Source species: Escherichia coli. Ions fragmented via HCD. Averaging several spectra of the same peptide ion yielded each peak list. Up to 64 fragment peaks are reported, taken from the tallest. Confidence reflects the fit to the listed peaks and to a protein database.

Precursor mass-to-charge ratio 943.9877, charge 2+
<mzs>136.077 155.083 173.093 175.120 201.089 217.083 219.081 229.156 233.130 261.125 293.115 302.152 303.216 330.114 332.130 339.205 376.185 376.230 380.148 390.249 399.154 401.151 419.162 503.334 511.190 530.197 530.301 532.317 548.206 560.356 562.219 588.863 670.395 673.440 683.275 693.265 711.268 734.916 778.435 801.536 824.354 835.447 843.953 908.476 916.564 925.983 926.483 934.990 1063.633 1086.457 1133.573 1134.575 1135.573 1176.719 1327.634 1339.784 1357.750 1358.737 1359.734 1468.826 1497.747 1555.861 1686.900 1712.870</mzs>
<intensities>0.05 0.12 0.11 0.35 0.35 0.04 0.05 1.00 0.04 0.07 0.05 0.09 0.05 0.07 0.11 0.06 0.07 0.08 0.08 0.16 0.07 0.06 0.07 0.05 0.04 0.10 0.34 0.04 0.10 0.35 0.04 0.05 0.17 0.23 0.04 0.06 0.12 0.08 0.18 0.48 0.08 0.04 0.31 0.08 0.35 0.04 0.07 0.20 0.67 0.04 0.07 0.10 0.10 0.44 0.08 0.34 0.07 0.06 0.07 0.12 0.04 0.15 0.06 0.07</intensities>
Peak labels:
m/z 175.12: y1+
m/z 303.22: y2+
m/z 390.25: y3+
m/z 503.33: y4+
m/z 560.36: y5+
m/z 673.44: y6+
m/z 801.54: y7+
m/z 916.56: y8+
m/z 1063.63: y9+
m/z 532.32: y9++
m/z 1176.72: y10+
m/z 588.86: y10++
m/z 1339.78: y11+
m/z 670.40: y11++
m/z 1468.83: y12+
m/z 734.92: y12++
m/z 1555.86: y13+
m/z 778.44: y13++
m/z 1686.90: y14+
m/z 843.95: y14++
m/z 908.48: y15++
m/z 201.09: b2+
m/z 332.13: b3+
m/z 419.16: b4+
m/z 548.21: b5+
m/z 711.27: b6+
m/z 824.35: b7+
m/z 1086.46: b9+
m/z 1327.63: b11+
m/z 1497.75: b13+
m/z 1712.87: b15+
m/z 835.45: y14-NH3++
m/z 401.15: b4-H2O+
m/z 530.20: b5-H2O+
m/z 693.27: b6-H2O+
m/z 173.09: a2+
m/z 683.28: a6+
m/z 934.99: parent-H2O++
m/z 217.08: internal-SE
m/z 219.08: internal-MS
m/z 293.12: internal-EY
m/z 376.19: internal-LFD
m/z 380.15: internal-SEY
m/z 511.19: internal-MSEY
m/z 136.08: Imm-Y
Top candidate: AEMSEYLFDKLGLSKR
Probability correct: 99%
Modifications: none
Matched intensity: 73%
Bonds covered: 15 of 15
Species: Escherichia coli